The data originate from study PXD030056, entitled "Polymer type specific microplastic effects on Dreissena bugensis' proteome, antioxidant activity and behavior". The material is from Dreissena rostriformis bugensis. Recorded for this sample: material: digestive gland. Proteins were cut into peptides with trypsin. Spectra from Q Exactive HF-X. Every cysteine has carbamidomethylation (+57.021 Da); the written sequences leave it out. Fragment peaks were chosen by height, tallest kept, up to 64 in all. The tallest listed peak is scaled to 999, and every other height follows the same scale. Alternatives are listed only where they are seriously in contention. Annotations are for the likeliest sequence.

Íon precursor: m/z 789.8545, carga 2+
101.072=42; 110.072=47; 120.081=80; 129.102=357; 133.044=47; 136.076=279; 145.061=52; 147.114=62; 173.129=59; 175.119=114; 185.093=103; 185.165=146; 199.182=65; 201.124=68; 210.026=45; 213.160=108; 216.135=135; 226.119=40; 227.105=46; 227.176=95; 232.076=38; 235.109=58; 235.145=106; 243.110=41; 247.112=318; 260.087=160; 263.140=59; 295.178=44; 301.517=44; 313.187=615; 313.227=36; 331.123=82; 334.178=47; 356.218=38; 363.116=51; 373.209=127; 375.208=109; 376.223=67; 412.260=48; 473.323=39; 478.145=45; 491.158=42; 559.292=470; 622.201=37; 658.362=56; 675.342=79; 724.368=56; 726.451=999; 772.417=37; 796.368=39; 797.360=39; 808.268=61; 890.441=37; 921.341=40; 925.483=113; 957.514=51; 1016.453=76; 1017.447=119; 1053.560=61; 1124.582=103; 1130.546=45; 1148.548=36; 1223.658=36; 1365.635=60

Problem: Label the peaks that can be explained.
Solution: 247.112 y2, 375.208 y3, 559.292 y5, 658.362 y6, 957.514 y9, 145.061 b2, 260.087 b3, 331.123 b4, 491.158 b5, 622.201 b6, 808.268 b8, 921.341 b9, 295.178 internal PSK-H2O, 313.187 internal PSK, 363.116 internal ACM, 412.260 internal VPSK, 478.145 internal DACM, 133.044 immonium C(cam)

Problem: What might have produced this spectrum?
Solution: SGDACMADLVPSKPM (very high, 99%)

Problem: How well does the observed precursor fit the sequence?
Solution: Since the calculated m/z is 789.8517, the error works out to +3.6 ppm.

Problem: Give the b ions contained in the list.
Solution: b2, b3, b4, b5, b6, b8 and b9.

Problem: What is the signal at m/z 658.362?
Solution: For m/z 658.362, the assignment is y6: the last 6 residues (VPSKPM), charge 1+.